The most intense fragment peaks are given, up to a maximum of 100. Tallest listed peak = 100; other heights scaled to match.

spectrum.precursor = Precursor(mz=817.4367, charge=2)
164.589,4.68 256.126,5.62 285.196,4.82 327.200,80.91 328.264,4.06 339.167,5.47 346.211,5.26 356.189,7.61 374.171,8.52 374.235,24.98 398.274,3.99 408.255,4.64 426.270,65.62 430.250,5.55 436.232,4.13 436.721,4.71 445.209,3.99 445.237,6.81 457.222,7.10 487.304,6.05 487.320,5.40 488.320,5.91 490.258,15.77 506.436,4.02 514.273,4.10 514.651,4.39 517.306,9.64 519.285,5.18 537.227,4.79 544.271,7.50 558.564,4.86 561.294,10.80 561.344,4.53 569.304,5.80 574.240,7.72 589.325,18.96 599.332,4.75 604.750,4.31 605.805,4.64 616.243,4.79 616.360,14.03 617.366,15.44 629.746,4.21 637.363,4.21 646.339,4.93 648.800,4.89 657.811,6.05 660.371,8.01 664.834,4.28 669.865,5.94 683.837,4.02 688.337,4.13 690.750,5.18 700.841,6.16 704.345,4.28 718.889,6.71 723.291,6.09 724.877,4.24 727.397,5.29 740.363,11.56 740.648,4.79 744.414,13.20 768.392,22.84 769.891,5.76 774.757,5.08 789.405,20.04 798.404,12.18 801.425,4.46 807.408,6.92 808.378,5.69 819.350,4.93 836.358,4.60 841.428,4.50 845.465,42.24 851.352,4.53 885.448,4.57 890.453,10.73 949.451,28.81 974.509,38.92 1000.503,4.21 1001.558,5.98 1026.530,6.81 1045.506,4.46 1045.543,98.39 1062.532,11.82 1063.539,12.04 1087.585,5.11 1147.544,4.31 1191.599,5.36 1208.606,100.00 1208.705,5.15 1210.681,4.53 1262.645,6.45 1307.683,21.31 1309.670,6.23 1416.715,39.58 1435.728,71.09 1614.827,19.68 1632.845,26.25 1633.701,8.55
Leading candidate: VVQVYAETQEINLK (confident)
Molecular formula: C73H120N18O24
Calculated mass: 1632.8723 Da
Precursor error: -8.2 ppm
Matched intensity: 55%
Backbone bonds with an ion: 10 of 13
Species: Bos taurus
Order taken from the database: N12-K14
Annotation: 327.200 b_3, 374.235 y_3, 398.274 a_4, 408.255 b_4-H2O, 426.270 b_4, 487.320 y_4, 490.258 internal VQVY, 514.273 y_9-H2O^2, 589.325 b_5, 599.332 y_5-NH3, 616.360 y_5, 660.371 b_6, 727.397 y_6-NH3, 744.414 y_6, 789.405 b_7, 845.465 y_7, 890.453 b_8, 974.509 y_8, 1000.503 b_9-H2O, 1045.543 y_9, 1147.544 b_10, 1208.606 y_10, 1307.683 y_11, 1435.728 y_12

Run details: organism=Bos taurus. The study follows proteome changes across preimplantation development of bovine embryos produced in vivo in superovulated, inseminated donor cows. Pools of embryos at successive stages (8-12 cell, morula, compact morula, blastocyst in these runs) were compared by label-free spectral counting, with pairwise comparisons between consecutive stages. Conditions of this sample: strain: Holstein (donor dams); material: pooled embryos; setting: developed in vivo; time: blastocyst. Digestion of the proteins employed trypsin. The peptides were measured on timsTOF Pro.